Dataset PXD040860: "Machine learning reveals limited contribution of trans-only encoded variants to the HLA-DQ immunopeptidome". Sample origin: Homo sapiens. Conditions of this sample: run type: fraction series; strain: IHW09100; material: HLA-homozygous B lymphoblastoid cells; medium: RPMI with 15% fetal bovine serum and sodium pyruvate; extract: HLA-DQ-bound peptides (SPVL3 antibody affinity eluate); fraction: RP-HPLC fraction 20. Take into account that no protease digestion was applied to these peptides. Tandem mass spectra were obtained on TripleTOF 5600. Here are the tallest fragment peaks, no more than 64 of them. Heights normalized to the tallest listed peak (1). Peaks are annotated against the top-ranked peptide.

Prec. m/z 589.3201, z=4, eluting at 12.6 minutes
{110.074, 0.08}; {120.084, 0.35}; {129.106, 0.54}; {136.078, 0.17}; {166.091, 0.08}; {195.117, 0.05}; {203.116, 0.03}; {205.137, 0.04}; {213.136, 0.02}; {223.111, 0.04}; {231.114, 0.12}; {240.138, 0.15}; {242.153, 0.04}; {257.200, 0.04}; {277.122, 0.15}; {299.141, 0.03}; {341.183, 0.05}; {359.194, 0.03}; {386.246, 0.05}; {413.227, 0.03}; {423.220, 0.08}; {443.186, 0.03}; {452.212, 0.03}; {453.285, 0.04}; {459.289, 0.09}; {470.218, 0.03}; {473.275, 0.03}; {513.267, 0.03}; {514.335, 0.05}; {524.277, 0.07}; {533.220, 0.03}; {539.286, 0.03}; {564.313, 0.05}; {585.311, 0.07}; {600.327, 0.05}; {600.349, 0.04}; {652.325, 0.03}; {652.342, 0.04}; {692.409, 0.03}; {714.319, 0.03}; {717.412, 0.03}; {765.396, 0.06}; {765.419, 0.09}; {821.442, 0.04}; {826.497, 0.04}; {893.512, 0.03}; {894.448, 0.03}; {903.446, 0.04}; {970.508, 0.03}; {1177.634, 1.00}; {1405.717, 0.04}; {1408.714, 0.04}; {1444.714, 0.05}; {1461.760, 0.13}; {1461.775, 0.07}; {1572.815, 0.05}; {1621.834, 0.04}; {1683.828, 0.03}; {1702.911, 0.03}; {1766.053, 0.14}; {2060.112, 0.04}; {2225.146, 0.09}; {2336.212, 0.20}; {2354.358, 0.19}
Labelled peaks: Imm-F 120.08, Imm-Y 136.08, y1+ 166.09, y3-H2O++ 203.12, b2-H2O+ 240.14, y2-H2O+ 277.12, int(TKE-H2O) 341.18, int(TKE) 359.19, b3+ 386.25, y3+ 423.22, b4+ 514.34, y4+ 524.28, y9++ 564.31, y5+ 652.33, y6+ 765.42, y7+ 893.51, prec++ 1177.63, y11+ 1405.72, b12-NH3+ 1444.71, b12+ 1461.76, b13-NH3+ 1572.82, b14+ 1702.91, b17+ 2060.11
Rank 1: KEKKKGSYYDSFKLQTKEF [high]
Monoisotopic mass: 2353.2318 Da
Explained intensity: 51%
Protein match: Beta-galactoside alpha-2,6-sialyltransferase 1 (ST6GAL1, P15907)
Measured neutral mass: 2353.251 Da